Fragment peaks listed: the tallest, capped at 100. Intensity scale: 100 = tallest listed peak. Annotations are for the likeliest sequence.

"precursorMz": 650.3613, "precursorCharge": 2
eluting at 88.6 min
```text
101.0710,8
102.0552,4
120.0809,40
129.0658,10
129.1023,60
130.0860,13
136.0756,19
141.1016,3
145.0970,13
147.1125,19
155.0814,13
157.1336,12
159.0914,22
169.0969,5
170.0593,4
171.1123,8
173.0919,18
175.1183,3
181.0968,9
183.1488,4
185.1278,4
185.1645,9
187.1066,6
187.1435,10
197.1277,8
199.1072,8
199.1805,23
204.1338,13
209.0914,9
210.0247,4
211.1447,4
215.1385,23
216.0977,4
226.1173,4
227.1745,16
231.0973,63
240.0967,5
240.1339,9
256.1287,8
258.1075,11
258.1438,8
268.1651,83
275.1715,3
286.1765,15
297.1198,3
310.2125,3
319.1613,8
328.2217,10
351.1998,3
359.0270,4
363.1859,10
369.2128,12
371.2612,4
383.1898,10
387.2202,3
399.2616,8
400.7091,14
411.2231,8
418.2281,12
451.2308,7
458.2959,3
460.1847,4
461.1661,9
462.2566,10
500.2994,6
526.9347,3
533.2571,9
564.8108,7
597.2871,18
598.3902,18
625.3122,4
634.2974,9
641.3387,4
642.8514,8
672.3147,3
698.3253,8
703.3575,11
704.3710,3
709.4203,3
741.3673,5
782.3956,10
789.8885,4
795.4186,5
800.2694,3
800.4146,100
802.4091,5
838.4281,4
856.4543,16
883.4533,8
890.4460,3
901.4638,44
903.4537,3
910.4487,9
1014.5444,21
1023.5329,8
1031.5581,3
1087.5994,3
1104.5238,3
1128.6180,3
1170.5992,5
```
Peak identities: y(1)-18 (129.1023), y(1)-17 (130.0860), a(2) (145.0970), y(1) (147.1125), b(2)-18 (155.0814), b(2) (173.0919), y(2)-17 (187.1066), y(2) (204.1338), int(TPG) (256.1287), b(3)-18 (268.1651), b(3) (286.1765), int(TII-18) (310.2125), y(3) (319.1613), int(TII) (328.2217), int(ITPG) (369.2128), int(PGLD) (383.1898), b(4) (399.2616), y(8)^2 (400.7091), y(4) (418.2281), y(9)^2 (451.2308), b(5) (500.2994), y(5) (533.2571), int(PGLDVD) (597.2871), y(7) (703.3575), y(8)-18 (782.3956), y(8) (800.4146), y(9)-18 (883.4533), y(9) (901.4638), y(10) (1014.5444)
Match: ATIITPGLDVDGK, 0.99
Calculated mass: 1298.7082 Da
Error: -0.1 ppm
Share of listed intensity explained: 49%
Cleavages seen: 10 of 12
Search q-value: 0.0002
Order not shown by the fragments: A1-T2, G7-L8

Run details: The sample was digested using trypsin. Instrument: Q Exactive HF, HCD.